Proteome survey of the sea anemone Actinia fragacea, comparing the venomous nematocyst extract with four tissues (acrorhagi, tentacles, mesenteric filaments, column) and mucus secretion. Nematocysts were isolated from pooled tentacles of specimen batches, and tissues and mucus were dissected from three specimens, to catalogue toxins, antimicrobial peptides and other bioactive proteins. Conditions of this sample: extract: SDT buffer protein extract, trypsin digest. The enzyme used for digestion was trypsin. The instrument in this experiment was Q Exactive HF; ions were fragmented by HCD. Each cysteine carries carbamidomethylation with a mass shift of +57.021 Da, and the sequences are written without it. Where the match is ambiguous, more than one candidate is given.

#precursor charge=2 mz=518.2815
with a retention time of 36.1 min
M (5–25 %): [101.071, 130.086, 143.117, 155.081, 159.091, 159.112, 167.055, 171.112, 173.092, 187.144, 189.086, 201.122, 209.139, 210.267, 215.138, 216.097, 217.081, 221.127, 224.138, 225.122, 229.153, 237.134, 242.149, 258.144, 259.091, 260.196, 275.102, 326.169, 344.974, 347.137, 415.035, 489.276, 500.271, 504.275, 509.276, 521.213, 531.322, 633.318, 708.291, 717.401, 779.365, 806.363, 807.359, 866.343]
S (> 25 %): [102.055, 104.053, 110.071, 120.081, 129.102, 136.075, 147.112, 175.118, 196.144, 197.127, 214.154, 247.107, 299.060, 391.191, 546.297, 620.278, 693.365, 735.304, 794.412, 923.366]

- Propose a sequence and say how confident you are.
  QLTFGSINR (confidence 0.99)

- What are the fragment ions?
  101.07  a1+
120.08  Imm-F
175.12  y1+
214.15  a2+
224.14  b2-H2O+
225.12  b2-NH3+
242.15  b2+
258.14  GSI internal
326.17  b3-NH3+
489.28  y4+
509.28  parent-H2O++
546.30  y5+
693.37  y6+
794.41  y7+